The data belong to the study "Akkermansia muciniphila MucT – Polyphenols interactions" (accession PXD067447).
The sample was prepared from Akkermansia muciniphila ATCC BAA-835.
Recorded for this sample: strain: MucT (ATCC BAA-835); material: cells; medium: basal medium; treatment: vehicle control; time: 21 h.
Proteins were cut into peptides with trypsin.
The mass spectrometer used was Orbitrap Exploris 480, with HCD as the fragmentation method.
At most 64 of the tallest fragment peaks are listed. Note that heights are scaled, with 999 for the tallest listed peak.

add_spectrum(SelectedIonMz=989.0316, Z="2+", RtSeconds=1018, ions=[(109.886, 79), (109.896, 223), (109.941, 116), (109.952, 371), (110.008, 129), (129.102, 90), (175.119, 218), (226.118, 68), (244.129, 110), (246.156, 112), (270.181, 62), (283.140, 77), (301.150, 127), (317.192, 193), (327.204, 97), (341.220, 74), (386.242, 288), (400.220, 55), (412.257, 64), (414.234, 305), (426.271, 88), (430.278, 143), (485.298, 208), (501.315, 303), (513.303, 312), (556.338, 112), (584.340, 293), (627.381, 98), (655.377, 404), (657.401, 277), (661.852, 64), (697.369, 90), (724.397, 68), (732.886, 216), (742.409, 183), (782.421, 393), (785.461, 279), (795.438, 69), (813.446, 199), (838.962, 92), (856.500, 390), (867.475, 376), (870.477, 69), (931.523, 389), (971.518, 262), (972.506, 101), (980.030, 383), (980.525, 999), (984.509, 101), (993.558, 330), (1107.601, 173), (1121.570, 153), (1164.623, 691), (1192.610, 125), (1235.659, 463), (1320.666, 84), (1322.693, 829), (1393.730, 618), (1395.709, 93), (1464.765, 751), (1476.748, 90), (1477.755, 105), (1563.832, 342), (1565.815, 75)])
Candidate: DKGIVAASAGNHAQGVALAAR, secure
Modifications: none
Molecular formula: C83H141N29O27
Calculated mass: 1976.0552 Da
Mass error: -3.3 ppm
Intensity explained: 86%
Bonds covered: 19 of 20
From protein: threonine ammonia-lyase (Amuc_0585, B2UPE5)
Taxon: Akkermansia muciniphila
Neutral mass: 1976.049 Da
Order not shown by the fragments: G15-V16
Interpreted peaks: [(175.119, "y1"), (246.156, "y2"), (317.192, "y3"), (430.278, "y4"), (501.315, "y5"), (657.401, "y7"), (785.461, "y8"), (856.500, "y9"), (993.558, "y10"), (1107.601, "y11"), (1164.623, "y12"), (1235.659, "y13"), (1322.693, "y14"), (661.852, "y14(2+)"), (1393.730, "y15"), (697.369, "y15(2+)"), (1464.765, "y16"), (732.886, "y16(2+)"), (1563.832, "y17"), (782.421, "y17(2+)"), (838.962, "y18(2+)"), (867.475, "y19(2+)"), (931.523, "y20(2+)"), (244.129, "b2"), (301.150, "b3"), (414.234, "b4"), (513.303, "b5"), (584.340, "b6"), (655.377, "b7"), (742.409, "b8"), (813.446, "b9"), (984.509, "b11"), (1121.570, "b12"), (1192.610, "b13"), (1320.666, "b14"), (1476.748, "b16"), (226.118, "b2-H2O"), (283.140, "b3-H2O"), (724.397, "b8-H2O"), (795.438, "b9-H2O"), (386.242, "a4"), (627.381, "a7"), (980.030, "precursor-H2O(2+)"), (980.525, "precursor-NH3(2+)"), (270.181, "internal-GIV"), (327.204, "internal-ALAA"), (341.220, "internal-GIVA"), (1477.755, "b16 iso1")]